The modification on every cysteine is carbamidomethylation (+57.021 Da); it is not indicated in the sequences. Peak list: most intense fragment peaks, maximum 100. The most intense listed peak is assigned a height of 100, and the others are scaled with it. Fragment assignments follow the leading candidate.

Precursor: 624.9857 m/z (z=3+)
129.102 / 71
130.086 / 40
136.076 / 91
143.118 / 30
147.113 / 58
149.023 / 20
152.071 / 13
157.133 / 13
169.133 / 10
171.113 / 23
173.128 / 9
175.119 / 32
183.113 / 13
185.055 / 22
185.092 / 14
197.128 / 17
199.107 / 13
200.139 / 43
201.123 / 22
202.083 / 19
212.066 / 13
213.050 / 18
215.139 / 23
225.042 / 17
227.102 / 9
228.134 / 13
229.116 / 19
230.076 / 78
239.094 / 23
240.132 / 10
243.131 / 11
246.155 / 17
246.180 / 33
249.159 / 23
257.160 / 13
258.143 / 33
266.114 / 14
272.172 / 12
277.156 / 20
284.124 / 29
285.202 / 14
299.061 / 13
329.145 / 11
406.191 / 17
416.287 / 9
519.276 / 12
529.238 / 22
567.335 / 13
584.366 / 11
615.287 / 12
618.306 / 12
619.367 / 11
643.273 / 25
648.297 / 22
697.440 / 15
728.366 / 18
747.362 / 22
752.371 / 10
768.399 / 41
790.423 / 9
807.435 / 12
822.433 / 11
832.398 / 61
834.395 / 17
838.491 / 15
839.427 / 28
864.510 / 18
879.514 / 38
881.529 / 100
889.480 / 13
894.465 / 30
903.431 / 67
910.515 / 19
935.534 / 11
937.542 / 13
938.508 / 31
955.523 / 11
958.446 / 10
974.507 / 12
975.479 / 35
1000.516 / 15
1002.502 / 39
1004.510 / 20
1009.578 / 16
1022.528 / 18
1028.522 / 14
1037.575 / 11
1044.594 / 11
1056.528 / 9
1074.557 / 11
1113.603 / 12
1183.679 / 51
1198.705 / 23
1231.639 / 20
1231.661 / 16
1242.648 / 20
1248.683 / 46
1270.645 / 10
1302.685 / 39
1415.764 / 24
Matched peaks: y1-H2O 129.102, y1-NH3 130.086, imm. Y 136.076, y1 147.113, a2 202.083, b2-H2O 212.066, b2-NH3 213.050, b2 230.076, y2-H2O 257.160, y2-NH3 258.143, b3 329.145, y14^2+ 822.433, y10 1231.639, y11 1302.685, y12 1415.764
Assignment: DNVELANYERPTPVQK 90%
Error: -1.3 ppm

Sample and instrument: The sample was obtained from Schistosoma mansoni. Sample conditions: material: male head; time: adult, 45 days after mouse infection; sex: male. Peptides were produced with trypsin as the protease.